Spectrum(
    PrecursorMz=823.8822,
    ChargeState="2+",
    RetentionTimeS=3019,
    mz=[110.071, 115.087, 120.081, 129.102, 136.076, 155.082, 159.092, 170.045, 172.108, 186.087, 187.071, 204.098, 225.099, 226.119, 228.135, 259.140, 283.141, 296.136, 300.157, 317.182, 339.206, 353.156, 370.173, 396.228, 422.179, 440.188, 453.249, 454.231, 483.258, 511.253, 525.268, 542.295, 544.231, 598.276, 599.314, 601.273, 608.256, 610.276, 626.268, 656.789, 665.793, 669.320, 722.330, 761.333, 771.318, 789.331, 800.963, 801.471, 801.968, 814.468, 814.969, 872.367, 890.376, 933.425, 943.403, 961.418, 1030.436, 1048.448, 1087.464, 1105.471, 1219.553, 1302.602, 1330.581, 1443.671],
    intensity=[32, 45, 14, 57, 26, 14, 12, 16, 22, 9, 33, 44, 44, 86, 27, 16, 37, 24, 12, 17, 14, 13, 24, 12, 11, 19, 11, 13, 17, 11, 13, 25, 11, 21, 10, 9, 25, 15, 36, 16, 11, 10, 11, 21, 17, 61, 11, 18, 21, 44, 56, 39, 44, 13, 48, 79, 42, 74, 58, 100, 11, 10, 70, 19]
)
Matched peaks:
204.10	y2 +NA
317.18	y3 +L
542.30	y5 +PQ
599.31	y6 +G
225.10	b2 +SH
296.14	b3 +A
353.16	b4 +G
440.19	b5 +S
626.27	b6 +W
789.33	b7 +Y
890.38	b8 +T
961.42	b9 +A
1048.45	b10 +S
1105.47	b11 +G
1330.58	b13 +PQ
665.79	b13(2+)
1443.67	b14 +L
722.33	b14(2+)
186.09	y2-H2O
187.07	y2-NH3
300.16	y3-NH3
525.27	y5-NH3
669.32	y7-NH3
422.18	b5-H2O
608.26	b6-H2O
771.32	b7-H2O
872.37	b8-H2O
943.40	b9-H2O
1030.44	b10-H2O
1087.46	b11-H2O
544.23	b11-H2O(2+)
656.79	b13-H2O(2+)
598.28	a6
761.33	a7
933.43	a9
155.08	int(GP)
226.12	int(PQ)
228.14	int(LN)
283.14	int(GPQ)
370.17	int(SGPQ)
453.25	int(PQLN)
110.07	immonium H
136.08	immonium Y
159.09	immonium W
Sequence: SHAGSWYTASGPQLNA
Certainty: almost certain, 99%
Modified residues: none | Precursor mass error: +0.8 ppm | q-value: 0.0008 | Protein: Protein MEMO1 (MEMO1, Q9Y316) | Protein's organism: Homo sapiens | Residues the ladder does not order: S1-H2, P12-Q13, N15-A16

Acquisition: The study covers Escherichia coli and Homo sapiens. The sample: strain: A549; material: cells. No protease step here; the peptides were measured undigested. The fragmentation method was HCD, and the measurements were made on Orbitrap Exploris 480.